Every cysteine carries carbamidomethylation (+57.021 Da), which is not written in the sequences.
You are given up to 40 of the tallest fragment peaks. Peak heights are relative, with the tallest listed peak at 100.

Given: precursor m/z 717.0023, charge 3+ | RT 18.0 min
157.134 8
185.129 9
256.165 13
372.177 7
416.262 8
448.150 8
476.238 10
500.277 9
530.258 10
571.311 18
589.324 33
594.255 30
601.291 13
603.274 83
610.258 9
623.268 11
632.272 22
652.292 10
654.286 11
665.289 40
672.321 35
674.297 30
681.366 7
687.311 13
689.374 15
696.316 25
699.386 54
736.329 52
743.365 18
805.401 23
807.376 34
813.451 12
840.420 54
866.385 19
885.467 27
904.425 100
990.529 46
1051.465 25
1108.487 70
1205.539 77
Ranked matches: {"ALAAATEAVM[Oxidation]ANDPAAAGM[Oxidation]NEK": "90%"}
Modifications: oxidation on M10 and oxidation on M19
Molecular formula: C87H145N25O34S2
Cleavages seen: 6 of 21
From protein: leucine--tRNA ligase (PPAR00522_LOCUS6220, A0A7S0UUZ6)
Position in protein: 1006-1027
Precursor neutral mass: 2147.985 Da
Assignments:
594.255: y5
665.289: y6
736.329: y7
904.425: y9
185.129: b2
256.165: b3
530.258: y5-CH4SO
601.291: y6-CH4SO
743.365: y8-CH4SO
840.420: y9-CH4SO
157.134: a2
448.150: int(M[Oxidation]AND)

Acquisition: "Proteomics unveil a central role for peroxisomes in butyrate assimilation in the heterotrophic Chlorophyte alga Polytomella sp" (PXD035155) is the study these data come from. Derived from Polytomella sp. SAG 198.80. Sample details: strain: SAG 198.80; material: cells; medium: HAP medium with acetate (1 gC/L); time: exponential growth phase. The sample was digested using trypsin. Tandem mass spectra were obtained on Q Exactive HF.